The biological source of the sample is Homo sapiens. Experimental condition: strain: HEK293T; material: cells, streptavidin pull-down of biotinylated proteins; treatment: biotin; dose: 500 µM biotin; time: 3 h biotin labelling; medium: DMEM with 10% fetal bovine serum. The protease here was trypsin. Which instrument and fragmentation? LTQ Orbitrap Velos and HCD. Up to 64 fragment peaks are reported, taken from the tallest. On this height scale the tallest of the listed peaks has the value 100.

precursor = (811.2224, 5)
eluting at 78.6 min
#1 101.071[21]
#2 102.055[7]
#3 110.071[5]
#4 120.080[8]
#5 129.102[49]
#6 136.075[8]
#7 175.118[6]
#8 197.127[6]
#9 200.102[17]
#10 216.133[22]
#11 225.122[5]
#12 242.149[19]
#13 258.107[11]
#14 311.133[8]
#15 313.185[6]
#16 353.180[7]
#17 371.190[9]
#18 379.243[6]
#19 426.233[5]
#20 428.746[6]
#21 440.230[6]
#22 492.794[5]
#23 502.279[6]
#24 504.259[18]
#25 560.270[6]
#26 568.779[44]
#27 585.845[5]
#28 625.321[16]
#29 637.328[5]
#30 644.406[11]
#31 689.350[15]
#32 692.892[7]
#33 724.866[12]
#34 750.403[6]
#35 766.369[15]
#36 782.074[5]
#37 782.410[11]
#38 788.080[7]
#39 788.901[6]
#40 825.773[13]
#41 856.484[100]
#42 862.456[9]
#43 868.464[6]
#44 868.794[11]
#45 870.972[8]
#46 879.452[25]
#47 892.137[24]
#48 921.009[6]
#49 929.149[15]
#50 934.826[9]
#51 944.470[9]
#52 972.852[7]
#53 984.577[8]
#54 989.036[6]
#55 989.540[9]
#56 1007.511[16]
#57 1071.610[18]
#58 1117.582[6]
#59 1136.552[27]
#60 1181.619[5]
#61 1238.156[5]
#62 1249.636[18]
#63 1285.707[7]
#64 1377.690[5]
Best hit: KLHEEEIQELQAQIQEQHVQIDVDVSKPDLTAALR isolated at M+1 (90%)
PTMs: none
Chemical formula: C175H288N50O60
Bond coverage: 23 of 34
Protein's organism: Homo sapiens
Order not shown by the fragments: K1-H3, E16-Q17, H18-V19, Q20-I21, P28-D29, L30-L34
Interpreted peaks:
#1 101.071[21] Q immonium
#2 102.055[7] E immonium
#3 110.071[5] H immonium
#4 120.080[8] ?
#5 129.102[49] ?
#6 136.075[8] ?
#7 175.118[6] y_1
#8 197.127[6] ?
#9 200.102[17] int. QA
#10 216.133[22] int. SK
#11 225.122[5] ?
#12 242.149[19] int. IQ
#13 258.107[11] int. QE
#14 311.133[8] ?
#15 313.185[6] int. LQA
#16 353.180[7] int. EIQ-H2O
#17 371.190[9] int. EIQ
#18 379.243[6] b_3
#19 426.233[5] ?
#20 428.746[6] y_8++
#21 440.230[6] b_7++
#22 492.794[5] y_9++
#23 502.279[6] ?
#24 504.259[18] b_8++
#25 560.270[6] b_9-NH3++
#26 568.779[44] b_9++
#27 585.845[5] y_11++
#28 625.321[16] b_10++
#29 637.328[5] b_5
#30 644.406[11] y_6
#31 689.350[15] b_11++
#32 692.892[7] y_13++
#33 724.866[12] b_12++
#34 750.403[6] y_14++
#35 766.369[15] b_6
#36 782.074[5] ?
#37 782.410[11] ?
#38 788.080[7] y_21+++
#39 788.901[6] b_13++
#40 825.773[13] y_22+++
#41 856.484[100] y_8
#42 862.456[9] ?
#43 868.464[6] y_23+++
#44 868.794[11] y_23+++ isotope
#45 870.972[8] y_16++
#46 879.452[25] b_7
#47 892.137[24] y_24+++
#48 921.009[6] ?
#49 929.149[15] ?
#50 934.826[9] y_25+++
#51 944.470[9] ?
#52 972.852[7] ?
#53 984.577[8] y_9
#54 989.036[6] y_18++
#55 989.540[9] y_18++ isotope
#56 1007.511[16] b_8
#57 1071.610[18] y_10
#58 1117.582[6] y_20++
#59 1136.552[27] b_9
#60 1181.619[5] y_21++
#61 1238.156[5] y_22++
#62 1249.636[18] b_10
#63 1285.707[7] y_12
#64 1377.690[5] b_11